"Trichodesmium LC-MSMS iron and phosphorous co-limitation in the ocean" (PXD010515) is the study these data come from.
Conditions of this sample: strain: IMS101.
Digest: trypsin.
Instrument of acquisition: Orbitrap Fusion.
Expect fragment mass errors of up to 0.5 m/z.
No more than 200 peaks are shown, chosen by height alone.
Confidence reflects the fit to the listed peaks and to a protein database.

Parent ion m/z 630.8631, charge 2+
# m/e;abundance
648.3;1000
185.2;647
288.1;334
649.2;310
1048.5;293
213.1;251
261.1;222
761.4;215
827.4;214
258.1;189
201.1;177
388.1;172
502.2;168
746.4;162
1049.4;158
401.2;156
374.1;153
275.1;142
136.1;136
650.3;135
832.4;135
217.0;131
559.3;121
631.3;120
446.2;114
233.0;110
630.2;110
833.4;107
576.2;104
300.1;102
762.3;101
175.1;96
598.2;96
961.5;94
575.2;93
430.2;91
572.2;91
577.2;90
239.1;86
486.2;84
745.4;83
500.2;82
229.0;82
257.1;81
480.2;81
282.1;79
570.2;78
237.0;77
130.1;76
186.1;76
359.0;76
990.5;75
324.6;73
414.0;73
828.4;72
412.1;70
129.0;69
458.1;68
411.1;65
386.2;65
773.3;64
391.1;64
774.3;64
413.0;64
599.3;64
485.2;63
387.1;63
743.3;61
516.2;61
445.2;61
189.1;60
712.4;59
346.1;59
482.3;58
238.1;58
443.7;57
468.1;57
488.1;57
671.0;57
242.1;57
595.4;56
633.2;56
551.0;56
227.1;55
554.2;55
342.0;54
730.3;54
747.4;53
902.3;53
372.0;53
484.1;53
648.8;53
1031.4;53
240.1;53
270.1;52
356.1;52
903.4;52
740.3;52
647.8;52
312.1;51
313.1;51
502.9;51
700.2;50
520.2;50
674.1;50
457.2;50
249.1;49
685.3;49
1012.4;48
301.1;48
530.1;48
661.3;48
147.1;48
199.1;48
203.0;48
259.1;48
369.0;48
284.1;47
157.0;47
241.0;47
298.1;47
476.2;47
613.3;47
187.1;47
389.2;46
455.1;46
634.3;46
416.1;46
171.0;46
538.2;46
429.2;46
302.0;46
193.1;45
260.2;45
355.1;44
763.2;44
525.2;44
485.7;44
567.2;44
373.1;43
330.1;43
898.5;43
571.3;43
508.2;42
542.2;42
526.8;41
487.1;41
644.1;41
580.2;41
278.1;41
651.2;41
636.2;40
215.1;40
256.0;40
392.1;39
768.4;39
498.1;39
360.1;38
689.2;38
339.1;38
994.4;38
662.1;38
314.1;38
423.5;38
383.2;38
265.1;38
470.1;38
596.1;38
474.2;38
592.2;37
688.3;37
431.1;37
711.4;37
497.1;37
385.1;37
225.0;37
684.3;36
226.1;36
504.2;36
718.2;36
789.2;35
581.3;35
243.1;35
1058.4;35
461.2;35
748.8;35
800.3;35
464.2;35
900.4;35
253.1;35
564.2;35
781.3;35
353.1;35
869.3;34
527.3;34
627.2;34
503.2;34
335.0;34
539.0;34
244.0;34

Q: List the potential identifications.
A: VLSEALPYIQK (0.99)

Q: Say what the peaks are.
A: imm(Y) = 136.1; y1 = 147.1; a2 = 185.2; b2 = 213.1; y2-H2O = 257.1; y2-NH3 = 258.1; y2 = 275.1; b3-H2O = 282.1; b3 = 300.1; y3 = 388.1; y3 13C = 389.2; a4 = 401.2; b4-H2O = 411.1; b4 = 429.2; b5 = 500.2; b6 = 613.3; y5 = 648.3; y6 = 761.4; y6 13C = 762.3; y7 = 832.4; y8 = 961.5; y9 = 1048.5; y9 13C = 1049.4

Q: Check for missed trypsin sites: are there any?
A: None.

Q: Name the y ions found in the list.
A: y1, y2, y3, y5, y6, y7, y8 and y9.

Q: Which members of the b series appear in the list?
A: b2, b3, b4, b5 and b6.

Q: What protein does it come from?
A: Acetylglutamate kinase (argB, Q116Q9), residues 18 to 28.